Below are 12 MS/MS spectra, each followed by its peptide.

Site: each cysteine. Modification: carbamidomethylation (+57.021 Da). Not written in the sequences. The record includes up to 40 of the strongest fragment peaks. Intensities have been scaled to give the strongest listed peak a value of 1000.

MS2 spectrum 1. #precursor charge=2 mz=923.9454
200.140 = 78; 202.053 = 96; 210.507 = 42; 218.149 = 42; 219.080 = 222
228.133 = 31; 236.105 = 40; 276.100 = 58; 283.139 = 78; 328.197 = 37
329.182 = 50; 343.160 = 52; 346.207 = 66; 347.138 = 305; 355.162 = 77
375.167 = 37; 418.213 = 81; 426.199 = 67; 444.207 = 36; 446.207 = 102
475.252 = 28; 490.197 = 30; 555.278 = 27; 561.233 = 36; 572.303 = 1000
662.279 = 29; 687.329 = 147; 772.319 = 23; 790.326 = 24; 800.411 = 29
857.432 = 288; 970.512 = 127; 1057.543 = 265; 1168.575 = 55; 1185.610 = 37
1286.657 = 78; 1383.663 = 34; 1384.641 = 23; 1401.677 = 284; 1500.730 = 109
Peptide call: AM[Oxidation]QVDTQSLGLDPEQAK (prob. 0.99)
PTMs: oxidation on M2
Precursor neutral mass: 1845.876 Da
Fragment ions: 200.140 y_2-18, 218.149 y_2, 219.080 b_2, 228.133 int. QV, 276.100 int. M[Oxidation]Q, 283.139 b_3-64, 328.197 y_3-18, 329.182 y_3-17, 343.160 int. QVD, 346.207 y_3, 347.138 b_3, 355.162 int. PEQ, 375.167 int. M[Oxidation]QV, 418.213 a_4, 426.199 int. PEQA, 444.207 int. QVDT, 446.207 b_4, 475.252 y_4, 490.197 int. M[Oxidation]QVD, 555.278 y_5-17, 561.233 b_5, 572.303 y_5, 662.279 b_6, 687.329 y_6, 772.319 b_7-18, 790.326 b_7, 800.411 y_7, 857.432 y_8, 970.512 y_9, 1057.543 y_10, 1168.575 y_11-17, 1185.610 y_11, 1286.657 y_12, 1383.663 y_13-18, 1384.641 y_13-17, 1401.677 y_13, 1500.730 y_14

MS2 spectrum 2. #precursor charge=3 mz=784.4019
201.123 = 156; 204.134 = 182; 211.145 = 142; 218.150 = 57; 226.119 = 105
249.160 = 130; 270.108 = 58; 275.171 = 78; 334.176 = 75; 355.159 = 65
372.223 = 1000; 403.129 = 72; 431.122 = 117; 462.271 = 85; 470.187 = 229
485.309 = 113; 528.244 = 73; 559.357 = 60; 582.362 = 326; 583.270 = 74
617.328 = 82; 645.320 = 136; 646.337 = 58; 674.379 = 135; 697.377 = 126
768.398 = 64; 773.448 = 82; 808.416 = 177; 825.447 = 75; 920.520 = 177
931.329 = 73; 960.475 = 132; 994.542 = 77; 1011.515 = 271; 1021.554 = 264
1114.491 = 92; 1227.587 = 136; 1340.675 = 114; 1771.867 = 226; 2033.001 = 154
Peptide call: YIGPDVPQEDLLWQDPIPAGK (prob. 0.99)
PTMs: none
Precursor neutral mass: 2350.184 Da
Fragment ions: 204.134 y_2, 211.145 int. PI, 226.119 int. PQ, 249.160 a_2, 270.108 int. GPD, 275.171 y_3, 334.176 b_3, 355.159 int. PQE, 372.223 y_4, 470.187 int. PQED, 485.309 y_5, 528.244 b_5-18, 582.362 y_6, 583.270 int. PQEDL, 617.328 a_6, 645.320 b_6, 697.377 y_7, 808.416 y_8-17, 825.447 y_8, 1011.515 y_9, 1114.491 b_10, 1227.587 b_11, 1340.675 b_12

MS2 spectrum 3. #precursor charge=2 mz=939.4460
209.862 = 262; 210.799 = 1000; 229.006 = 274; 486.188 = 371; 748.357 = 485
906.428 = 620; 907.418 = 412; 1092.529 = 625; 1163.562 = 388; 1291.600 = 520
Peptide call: GDVSEVQASVSAGTDNVSR (prob. 0.90)
PTMs: none
Precursor neutral mass: 1876.877 Da
Fragment ions: 748.357 y_7, 906.428 y_9, 1092.529 y_11, 1163.562 y_12, 1291.600 y_13

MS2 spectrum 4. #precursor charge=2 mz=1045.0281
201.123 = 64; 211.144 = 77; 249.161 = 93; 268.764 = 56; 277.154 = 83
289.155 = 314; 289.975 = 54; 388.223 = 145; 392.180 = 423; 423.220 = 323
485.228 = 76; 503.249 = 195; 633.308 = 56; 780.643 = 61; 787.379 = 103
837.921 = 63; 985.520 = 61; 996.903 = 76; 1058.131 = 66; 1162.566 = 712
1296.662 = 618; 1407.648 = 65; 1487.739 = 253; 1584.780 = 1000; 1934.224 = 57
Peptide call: LYDLPPLDPQEVIEEYR (prob. 0.90)
PTMs: none
Precursor neutral mass: 2088.042 Da
Fragment ions: 211.144 int. LP, 249.161 a_2, 277.154 b_2, 392.180 b_3, 423.220 int. DLPP, 1162.566 y_9, 1487.739 y_12, 1584.780 y_13

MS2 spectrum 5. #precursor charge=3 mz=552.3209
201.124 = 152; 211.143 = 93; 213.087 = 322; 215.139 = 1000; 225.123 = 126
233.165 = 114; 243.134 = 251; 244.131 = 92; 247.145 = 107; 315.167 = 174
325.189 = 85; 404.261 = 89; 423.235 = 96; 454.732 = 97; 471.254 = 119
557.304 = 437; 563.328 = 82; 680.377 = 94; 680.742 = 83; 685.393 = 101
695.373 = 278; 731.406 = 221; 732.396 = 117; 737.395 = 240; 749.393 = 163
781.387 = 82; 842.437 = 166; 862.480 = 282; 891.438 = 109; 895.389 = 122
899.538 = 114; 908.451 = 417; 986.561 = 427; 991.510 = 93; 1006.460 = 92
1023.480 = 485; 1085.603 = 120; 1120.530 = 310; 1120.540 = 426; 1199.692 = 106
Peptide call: AAISINVSTLKPLGDR (prob. 0.90)
PTMs: none
Precursor neutral mass: 1653.941 Da
Fragment ions: 325.189 b_4-18, 557.304 y_5, 685.393 y_6, 732.396 b_15-17^2+, 899.538 y_8, 986.561 y_9, 1199.692 y_11

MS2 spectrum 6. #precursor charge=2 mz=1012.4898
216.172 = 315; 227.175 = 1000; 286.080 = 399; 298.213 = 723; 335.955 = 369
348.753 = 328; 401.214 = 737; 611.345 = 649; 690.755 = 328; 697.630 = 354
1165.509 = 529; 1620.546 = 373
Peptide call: ILALM[Oxidation]DSVDEYM[Oxidation]PLPER (prob. 0.90)
PTMs: oxidation on M5 and oxidation on M12
Precursor neutral mass: 2022.965 Da
Fragment ions: 227.175 b_2, 298.213 b_3, 401.214 y_3, 611.345 y_5, 1165.509 y_9

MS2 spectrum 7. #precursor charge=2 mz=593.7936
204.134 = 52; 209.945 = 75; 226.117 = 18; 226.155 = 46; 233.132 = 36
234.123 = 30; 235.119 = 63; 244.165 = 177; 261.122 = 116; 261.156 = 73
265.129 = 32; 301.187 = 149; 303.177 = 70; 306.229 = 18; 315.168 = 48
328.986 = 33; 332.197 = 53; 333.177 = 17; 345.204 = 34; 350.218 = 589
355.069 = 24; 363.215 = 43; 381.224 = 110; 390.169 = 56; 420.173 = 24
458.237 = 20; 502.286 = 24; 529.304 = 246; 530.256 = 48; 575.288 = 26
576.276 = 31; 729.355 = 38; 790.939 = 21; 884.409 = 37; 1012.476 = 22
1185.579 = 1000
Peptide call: ETARPEAEQR (prob. 0.90)
PTMs: none
Precursor neutral mass: 1185.573 Da
Fragment ions: 303.177 y_2, 458.237 b_4, 729.355 y_6, 884.409 b_8, 1012.476 b_9

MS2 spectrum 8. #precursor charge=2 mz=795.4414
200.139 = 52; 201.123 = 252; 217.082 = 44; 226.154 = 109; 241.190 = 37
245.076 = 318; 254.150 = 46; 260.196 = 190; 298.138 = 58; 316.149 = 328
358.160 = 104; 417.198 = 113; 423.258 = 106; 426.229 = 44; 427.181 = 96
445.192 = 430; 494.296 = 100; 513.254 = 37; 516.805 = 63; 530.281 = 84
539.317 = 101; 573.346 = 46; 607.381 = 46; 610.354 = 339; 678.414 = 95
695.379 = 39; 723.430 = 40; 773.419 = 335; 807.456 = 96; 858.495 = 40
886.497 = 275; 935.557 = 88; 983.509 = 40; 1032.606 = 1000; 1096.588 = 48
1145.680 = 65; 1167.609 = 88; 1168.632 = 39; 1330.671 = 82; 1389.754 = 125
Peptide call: SLDELPKEALAYLK (prob. 0.99)
PTMs: none
Precursor neutral mass: 1588.868 Da
Fragment ions: 201.123 b_2, 217.082 int. DE-28, 226.154 int. PK, 245.076 int. DE, 260.196 y_2, 298.138 b_3-18, 316.149 b_3, 358.160 int. LDE, 417.198 a_4, 423.258 y_3, 427.181 b_4-18, 445.192 b_4, 494.296 y_4, 516.805 y_9^2+, 539.317 int. PKEAL, 573.346 y_10^2+, 607.381 y_5, 610.354 int. PKEALA, 678.414 y_6, 695.379 y_12^2+, 807.456 y_7, 935.557 y_8, 983.509 b_9, 1032.606 y_9, 1096.588 b_10, 1145.680 y_10, 1167.609 b_11, 1330.671 b_12, 1389.754 y_12

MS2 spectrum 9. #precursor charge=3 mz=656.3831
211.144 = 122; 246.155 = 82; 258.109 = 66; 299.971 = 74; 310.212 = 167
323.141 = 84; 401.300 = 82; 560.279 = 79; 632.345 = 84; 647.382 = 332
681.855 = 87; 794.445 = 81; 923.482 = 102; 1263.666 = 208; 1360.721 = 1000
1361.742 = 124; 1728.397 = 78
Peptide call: ALLPVLPPKDEFPYVIR (prob. 0.90)
PTMs: none
Precursor neutral mass: 1966.127 Da
Fragment ions: 211.144 int. LP, 310.212 int. LPV, 632.345 y_10^2+, 647.382 y_5, 794.445 y_6, 923.482 y_7, 1263.666 y_10, 1360.721 y_11

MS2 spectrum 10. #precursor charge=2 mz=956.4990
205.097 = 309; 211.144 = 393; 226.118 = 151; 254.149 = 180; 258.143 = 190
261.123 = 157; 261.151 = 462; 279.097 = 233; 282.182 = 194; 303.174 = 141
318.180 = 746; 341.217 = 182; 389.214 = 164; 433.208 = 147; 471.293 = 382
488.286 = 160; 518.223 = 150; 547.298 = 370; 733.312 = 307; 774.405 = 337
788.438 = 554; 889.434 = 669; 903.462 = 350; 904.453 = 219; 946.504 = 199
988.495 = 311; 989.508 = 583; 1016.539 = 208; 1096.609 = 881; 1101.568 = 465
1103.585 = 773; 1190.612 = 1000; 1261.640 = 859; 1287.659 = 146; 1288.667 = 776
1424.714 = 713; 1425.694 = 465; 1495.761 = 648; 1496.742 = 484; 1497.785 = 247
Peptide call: FGLVAYASSLDQIGPFAR (prob. 0.99)
PTMs: none
Precursor neutral mass: 1910.983 Da
Fragment ions: 205.097 b_2, 318.180 b_3, 341.217 int. GLVA, 488.286 b_5, 547.298 y_5, 788.438 y_7, 903.462 y_8, 1016.539 y_9, 1103.585 y_10, 1190.612 y_11, 1261.640 y_12, 1424.714 y_13, 1495.761 y_14

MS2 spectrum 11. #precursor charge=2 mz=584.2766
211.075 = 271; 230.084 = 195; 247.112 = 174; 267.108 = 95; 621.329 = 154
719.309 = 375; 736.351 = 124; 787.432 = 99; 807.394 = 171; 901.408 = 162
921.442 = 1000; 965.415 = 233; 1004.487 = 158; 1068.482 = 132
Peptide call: VM[Oxidation]NADRFDLA (prob. 0.99)
PTMs: oxidation on M2
Precursor neutral mass: 1166.539 Da
Fragment ions: 247.112 b_2, 621.329 y_5, 736.351 y_6, 807.394 y_7, 921.442 y_8, 965.415 b_8, 1068.482 y_9

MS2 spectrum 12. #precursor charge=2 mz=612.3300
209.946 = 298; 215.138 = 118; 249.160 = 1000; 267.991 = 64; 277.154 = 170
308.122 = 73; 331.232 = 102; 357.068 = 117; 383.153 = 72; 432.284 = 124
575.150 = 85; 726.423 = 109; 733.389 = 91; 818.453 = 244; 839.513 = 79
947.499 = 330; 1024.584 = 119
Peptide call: YLESGELTALK (prob. 0.90)
PTMs: none
Precursor neutral mass: 1222.645 Da
Fragment ions: 215.138 int. LT, 249.160 a_2, 277.154 b_2, 331.232 y_3, 432.284 y_4, 818.453 y_8, 947.499 y_9

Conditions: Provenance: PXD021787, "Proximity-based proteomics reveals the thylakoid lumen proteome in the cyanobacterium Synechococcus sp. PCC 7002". Organisms in this study: Synechococcus sp. and Picosynechococcus sp. PCC 7002. The sample was digested using trypsin. The measurements were made on Q Exactive HF-X. Fragment m/z values are singly charged equivalents where a charge could be assigned, and as recorded otherwise.